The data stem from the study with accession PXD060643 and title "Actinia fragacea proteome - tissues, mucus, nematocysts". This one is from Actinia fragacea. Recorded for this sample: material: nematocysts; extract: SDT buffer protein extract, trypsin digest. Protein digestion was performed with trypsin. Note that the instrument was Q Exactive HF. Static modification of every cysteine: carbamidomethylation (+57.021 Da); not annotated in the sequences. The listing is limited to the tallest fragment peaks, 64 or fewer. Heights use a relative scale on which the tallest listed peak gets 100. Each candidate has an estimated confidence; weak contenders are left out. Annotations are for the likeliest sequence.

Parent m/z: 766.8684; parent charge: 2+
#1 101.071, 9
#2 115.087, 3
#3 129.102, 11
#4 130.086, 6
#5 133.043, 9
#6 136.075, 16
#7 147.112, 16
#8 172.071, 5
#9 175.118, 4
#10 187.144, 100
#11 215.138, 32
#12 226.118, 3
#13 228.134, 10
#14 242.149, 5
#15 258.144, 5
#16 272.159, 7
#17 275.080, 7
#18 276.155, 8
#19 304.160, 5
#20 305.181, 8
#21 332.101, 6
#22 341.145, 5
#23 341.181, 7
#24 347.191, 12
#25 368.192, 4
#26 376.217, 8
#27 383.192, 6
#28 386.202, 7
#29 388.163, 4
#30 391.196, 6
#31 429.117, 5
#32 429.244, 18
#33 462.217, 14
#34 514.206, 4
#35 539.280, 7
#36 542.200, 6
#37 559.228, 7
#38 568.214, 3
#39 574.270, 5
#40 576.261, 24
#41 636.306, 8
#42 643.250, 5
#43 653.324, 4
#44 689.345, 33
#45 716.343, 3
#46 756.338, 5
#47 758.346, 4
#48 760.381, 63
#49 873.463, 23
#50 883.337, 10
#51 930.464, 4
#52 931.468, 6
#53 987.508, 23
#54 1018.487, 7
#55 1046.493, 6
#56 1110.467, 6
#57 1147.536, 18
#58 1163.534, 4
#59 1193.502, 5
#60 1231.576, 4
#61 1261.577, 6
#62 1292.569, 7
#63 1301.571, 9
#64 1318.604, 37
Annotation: 129.102 y1-H2O | 130.086 y1-NH3 | 133.043 Imm-C(cam) | 147.112 y1 | 172.071 int GN | 187.144 a2 | 215.138 b2 | 228.134 int NL | 258.144 y2-H2O | 272.159 b3 | 275.080 int NC | 276.155 y2 | 332.101 int GNC | 347.191 y3 | 368.192 b4-H2O | 386.202 b4 | 388.163 int CNL | 462.217 y4 | 559.228 y5-NH3 | 574.270 y10 2+ | 576.261 y5 | 643.250 b6-NH3 | 689.345 y6 | 716.343 y13 2+ | 756.338 b7-NH3 | 760.381 y7 | 873.463 y8 | 987.508 y9 | 1147.536 y10 | 1261.577 y11 | 1301.571 y12-NH3 | 1318.604 y12
Proposed peptide: TLGNCNLALNDAEK
Estimated confidence: 0.90
Could also be: nothing close
Formula: C62H105N19O24S; Backbone bonds with an ion: 13 of 13; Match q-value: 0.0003; Protein: Dolichyl-diphosphooligosaccharide--protein glycosyltransferase subunit 2 (LOC116290094, A0A6P8HJS3); Precursor neutral mass: 1531.722 Da; Order not fixed by the main ion series: none